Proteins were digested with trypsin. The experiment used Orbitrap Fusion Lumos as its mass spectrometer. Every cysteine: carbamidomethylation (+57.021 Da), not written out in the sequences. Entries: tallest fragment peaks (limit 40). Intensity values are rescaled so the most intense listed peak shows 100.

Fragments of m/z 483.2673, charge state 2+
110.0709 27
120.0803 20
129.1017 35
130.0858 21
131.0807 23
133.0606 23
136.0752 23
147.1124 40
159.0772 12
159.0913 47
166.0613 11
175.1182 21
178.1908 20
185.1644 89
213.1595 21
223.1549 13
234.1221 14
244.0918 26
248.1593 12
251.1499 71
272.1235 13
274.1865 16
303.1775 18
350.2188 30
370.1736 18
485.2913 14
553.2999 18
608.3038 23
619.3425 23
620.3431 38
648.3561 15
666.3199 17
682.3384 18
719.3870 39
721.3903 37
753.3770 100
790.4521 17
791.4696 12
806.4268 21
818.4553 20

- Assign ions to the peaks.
  - y1, 147.1124
- y2, 248.1593
- y5, 553.2999
- y6, 682.3384
- y7, 753.3770
- b2, 213.1595
- y1-H2O, 129.1017
- y1-NH3, 130.0858
- a2, 185.1644
- int(AEA), 272.1235
- Imm-Y, 136.0752

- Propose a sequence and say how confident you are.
    VIAEAYATK, 0.99

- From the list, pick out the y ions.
  y1, y2, y5, y6 and y7.